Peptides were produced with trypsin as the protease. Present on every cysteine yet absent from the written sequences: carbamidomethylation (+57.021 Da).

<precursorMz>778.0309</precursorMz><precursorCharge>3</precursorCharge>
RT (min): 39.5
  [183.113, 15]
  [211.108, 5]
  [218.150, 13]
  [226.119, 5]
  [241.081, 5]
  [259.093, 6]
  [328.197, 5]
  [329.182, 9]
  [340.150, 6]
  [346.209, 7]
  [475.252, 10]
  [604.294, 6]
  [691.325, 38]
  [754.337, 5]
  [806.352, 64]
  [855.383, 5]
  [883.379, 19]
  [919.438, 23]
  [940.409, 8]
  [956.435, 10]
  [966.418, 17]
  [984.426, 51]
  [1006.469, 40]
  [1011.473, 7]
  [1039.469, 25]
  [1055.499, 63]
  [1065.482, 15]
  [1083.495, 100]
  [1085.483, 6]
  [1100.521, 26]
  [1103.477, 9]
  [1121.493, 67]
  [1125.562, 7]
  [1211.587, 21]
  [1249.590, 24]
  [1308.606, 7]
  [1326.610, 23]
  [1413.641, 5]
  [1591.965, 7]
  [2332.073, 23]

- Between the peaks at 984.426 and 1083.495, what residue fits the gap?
  Observed difference: 99.069. Matching residue: valine (V). Residue mass: 99.068.

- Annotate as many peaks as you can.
  218.150 y2 +AK; 346.209 y3 +Q; 475.252 y4 +E; 604.294 y5 +E; 691.325 y6 +S; 806.352 y7 +D; 919.438 y8 +L; 1006.469 y9 +S; 1121.493 y10 +D; 1249.590 y11 +K; 211.108 b2 +[Gln->pyro-Glu]-QV; 340.150 b3 +E; 754.337 b6 +EER; 883.379 b7 +E; 984.426 b8 +T; 1083.495 b9 +V; 1211.587 b10 +K; 1326.610 b11 +D; 1413.641 b12 +S; 328.197 y3-H2O; 329.182 y3-NH3; 1103.477 y10-H2O; 966.418 b8-H2O; 1065.482 b9-H2O; 1308.606 b11-H2O; 183.113 a2; 855.383 a7; 956.435 a8; 1055.499 a9; 2332.073 precursor; 241.081 EE-H2O internal; 259.093 EE internal

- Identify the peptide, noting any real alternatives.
  [Gln->pyro-Glu]-QVEEERETVKDSLDSEEQAK
Estimated confidence: near certain

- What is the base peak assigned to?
  m/z 1083.495 = b9; the first 9 residues (QVEEERETV), charge 1+.

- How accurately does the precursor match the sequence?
  Calculation gives m/z 778.0311, hence an error of -0.2 ppm.

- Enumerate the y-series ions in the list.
  y2, y3, y4, y5, y6, y7, y8, y9, y10 and y11.

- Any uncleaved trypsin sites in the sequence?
  Missed after R6 and K10; count 2.